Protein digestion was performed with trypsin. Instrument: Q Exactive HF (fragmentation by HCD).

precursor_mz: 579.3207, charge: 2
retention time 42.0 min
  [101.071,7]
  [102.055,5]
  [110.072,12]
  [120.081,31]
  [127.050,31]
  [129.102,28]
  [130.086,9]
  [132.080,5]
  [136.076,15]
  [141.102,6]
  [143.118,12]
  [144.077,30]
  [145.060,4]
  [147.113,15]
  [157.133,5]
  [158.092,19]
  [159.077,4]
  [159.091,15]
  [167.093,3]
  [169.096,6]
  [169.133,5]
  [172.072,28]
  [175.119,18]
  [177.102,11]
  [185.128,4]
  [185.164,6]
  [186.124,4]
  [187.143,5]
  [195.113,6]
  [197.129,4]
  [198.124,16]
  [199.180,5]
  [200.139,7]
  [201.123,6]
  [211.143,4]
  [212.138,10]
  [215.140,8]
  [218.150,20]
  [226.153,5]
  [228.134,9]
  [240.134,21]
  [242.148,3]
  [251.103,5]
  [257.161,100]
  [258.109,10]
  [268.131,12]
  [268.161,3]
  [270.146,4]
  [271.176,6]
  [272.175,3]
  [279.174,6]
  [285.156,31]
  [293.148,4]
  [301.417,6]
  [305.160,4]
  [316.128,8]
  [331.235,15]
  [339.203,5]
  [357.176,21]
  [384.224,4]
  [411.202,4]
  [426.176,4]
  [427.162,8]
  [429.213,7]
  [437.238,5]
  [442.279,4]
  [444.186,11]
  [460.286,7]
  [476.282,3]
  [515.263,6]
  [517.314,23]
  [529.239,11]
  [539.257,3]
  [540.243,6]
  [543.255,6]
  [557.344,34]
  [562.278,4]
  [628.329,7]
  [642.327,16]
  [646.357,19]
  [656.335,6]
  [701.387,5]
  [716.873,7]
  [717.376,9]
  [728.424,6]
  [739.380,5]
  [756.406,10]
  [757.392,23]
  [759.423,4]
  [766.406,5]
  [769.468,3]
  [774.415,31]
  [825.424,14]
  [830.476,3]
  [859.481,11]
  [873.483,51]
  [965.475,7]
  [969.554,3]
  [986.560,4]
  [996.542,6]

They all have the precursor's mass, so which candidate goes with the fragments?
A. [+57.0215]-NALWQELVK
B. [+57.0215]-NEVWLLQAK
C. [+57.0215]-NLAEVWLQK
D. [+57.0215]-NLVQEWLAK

D, which is [+57.0215]-NLVQEWLAK.

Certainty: 0.85
Fragment matches: 257.161 (a2), 873.483 (y7), 285.156 (b2), 774.415 (y6), 144.077 (a1), 129.102 (y1-H2O), 172.072 (b1), 757.392 (y6-NH3), 517.314 (y4), 357.176 (internal VQE), 218.150 (y2), 646.357 (y5), 147.113 (y1), 331.235 (y3), 159.091 (imm. W), 268.131 (b2-NH3), 444.186 (internal QEW), 756.406 (y6-H2O), 258.109 (internal QE), 130.086 (y1-NH3), 228.134 (internal VQ), 316.128 (internal EW), 101.071 (imm. Q), 429.213 (internal EWL), 200.139 (y2-H2O), 543.255 (internal VQEW), 201.123 (y2-NH3), 157.133 (internal LA-CO), 102.055 (imm. E), 986.560 (y8), 411.202 (internal EWL-H2O), 426.176 (internal QEW-H2O), 384.224 (b3), 185.128 (internal LA)